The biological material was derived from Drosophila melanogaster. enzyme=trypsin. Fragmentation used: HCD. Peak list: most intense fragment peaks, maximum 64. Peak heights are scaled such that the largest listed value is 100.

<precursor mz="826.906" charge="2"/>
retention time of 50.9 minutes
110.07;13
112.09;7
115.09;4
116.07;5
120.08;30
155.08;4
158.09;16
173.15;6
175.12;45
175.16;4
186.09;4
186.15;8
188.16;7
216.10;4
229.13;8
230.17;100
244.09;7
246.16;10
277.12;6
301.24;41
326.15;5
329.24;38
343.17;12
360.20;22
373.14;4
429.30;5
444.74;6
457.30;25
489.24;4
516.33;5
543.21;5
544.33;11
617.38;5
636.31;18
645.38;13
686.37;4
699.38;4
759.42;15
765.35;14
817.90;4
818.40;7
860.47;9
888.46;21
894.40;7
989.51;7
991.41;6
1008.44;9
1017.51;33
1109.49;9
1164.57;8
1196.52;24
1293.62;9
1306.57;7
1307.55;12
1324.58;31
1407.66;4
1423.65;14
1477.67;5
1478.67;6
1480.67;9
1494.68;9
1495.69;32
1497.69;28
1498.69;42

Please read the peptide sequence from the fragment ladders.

The neutral mass calculated from the precursor m/z 826.906 and charge 2+ is 1651.797 Da.

From a start of water plus a proton (19.018), the y ions read from the C-terminal end:
y1 175.12: +156.10 = R
y2 246.16: +71.04 = A
y3 360.20: +114.04 = N
y4 489.24: +129.04 = E
y5 636.31: +147.07 = F
y6 765.35: +129.04 = E
y7 894.40: +129.05 = E
y8 1008.44: +114.04 = N
y9 1109.49: +101.05 = T
y10 1196.52: +87.03 = S
y11 1324.58: +128.06 = Q
MH+ minus the last y ion: 328.22 = V with the terminal +229.16

b series read N-terminus first; origin at a proton (1.007):
b1 329.24: +328.23 = V with the terminal +229.16
b2 457.30: +128.06 = Q
b3 544.33: +87.03 = S
b4 645.38: +101.05 = T
b5 759.42: +114.04 = N
b6 888.46: +129.04 = E
b7 1017.51: +129.05 = E
b8 1164.57: +147.06 = F
b9 1293.62: +129.05 = E
b10 1407.66: +114.04 = N
What is left from the last b ion to MH+ less water: 227.13 = a gap that fits A + R, or L/I + N, or Q + V (order open)

The spectrum matches (+229.16)-VQSTNEEFENAR, whose calculated mass is 1651.800 Da.

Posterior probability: 99%
Fragment matches: 112.09: R-NH3 immonium, 120.08: F immonium, 158.09: y1-NH3, 175.12: y1, 186.09: internal NA, 216.10: internal QS, 229.13: y2-NH3, 230.17: whole tag, 244.09: internal NE, 246.16: y2, 277.12: internal EF, 301.24: a1, 329.24: b1, 343.17: y3-NH3, 360.20: y3, 373.14: internal NEE, 429.30: a2, 457.30: b2, 489.24: y4, 516.33: a3, 544.33: b3, 617.38: a4, 636.31: y5, 645.38: b4, 759.42: b5, 765.35: y6, 817.90: p-H2O^2+, 818.40: p-NH3^2+, 860.47: a6, 888.46: b6, 894.40: y7, 989.51: a7, 991.41: y8-NH3, 1008.44: y8, 1017.51: b7, 1109.49: y9, 1164.57: b8, 1196.52: y10, 1293.62: b9, 1306.57: y11-H2O, 1307.55: y11-NH3, 1324.58: y11, 1407.66: b10